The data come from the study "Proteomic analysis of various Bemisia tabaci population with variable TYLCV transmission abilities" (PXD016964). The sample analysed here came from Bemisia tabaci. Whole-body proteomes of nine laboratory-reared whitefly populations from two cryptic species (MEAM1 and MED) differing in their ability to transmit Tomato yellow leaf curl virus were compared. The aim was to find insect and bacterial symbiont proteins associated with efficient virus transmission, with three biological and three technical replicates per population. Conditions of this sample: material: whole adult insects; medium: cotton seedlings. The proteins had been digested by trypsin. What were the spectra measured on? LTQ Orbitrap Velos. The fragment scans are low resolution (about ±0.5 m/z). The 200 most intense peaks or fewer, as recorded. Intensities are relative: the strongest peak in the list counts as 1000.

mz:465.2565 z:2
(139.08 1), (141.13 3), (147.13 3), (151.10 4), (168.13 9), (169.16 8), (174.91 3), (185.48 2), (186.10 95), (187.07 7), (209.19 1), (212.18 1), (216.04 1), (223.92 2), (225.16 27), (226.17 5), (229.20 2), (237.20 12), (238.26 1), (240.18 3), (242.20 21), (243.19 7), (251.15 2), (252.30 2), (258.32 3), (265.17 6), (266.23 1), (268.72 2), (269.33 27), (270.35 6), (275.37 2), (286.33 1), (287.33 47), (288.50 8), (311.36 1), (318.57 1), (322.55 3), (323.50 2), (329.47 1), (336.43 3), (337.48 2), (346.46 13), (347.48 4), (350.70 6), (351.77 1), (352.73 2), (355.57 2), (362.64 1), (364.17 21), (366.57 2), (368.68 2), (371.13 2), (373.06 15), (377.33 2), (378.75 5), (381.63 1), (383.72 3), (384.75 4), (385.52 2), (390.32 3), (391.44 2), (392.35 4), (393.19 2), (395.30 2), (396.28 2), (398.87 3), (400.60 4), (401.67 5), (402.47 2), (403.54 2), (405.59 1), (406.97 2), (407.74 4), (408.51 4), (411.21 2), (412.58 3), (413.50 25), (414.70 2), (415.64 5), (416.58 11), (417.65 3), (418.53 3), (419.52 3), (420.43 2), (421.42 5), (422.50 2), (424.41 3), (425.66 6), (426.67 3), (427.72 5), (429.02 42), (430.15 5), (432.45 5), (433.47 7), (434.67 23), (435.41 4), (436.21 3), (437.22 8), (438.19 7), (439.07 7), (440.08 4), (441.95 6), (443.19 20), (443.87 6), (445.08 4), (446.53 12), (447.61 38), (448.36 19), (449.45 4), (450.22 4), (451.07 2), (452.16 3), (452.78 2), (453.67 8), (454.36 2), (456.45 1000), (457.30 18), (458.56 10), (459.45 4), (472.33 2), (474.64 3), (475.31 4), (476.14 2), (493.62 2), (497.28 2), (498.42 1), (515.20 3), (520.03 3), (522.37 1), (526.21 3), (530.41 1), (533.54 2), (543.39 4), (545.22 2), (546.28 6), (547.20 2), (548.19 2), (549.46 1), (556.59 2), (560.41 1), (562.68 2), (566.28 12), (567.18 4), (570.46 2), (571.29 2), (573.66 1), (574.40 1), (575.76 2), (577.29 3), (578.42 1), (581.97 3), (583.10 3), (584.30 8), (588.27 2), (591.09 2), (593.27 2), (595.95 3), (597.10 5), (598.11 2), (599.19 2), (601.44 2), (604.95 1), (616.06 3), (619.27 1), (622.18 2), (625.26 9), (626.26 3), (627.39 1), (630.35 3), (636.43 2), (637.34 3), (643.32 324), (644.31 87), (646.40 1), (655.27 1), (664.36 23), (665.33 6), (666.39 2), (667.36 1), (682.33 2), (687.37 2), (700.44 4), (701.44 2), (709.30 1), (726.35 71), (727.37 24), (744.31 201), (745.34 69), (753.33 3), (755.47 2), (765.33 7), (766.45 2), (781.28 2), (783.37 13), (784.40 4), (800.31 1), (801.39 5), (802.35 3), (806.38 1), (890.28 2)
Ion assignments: {"186.10": "b2", "287.33": "b3", "456.45": "precursor-H2O++", "643.32": "y6", "644.31": "y6 M+1", "726.35": "y7-H2O", "744.31": "y7", "745.34": "y7 M+1"}
Sequence: GKTPAEAQK, 98%
Mods: none
Formula: C39H68N12O14
Theoretical neutral mass: 928.4978 Da
Error: +0.7 ppm
Intensity explained: 67%
Cleavages seen: 2 of 8
Stretches of unproven order: G1-K2, P4-K9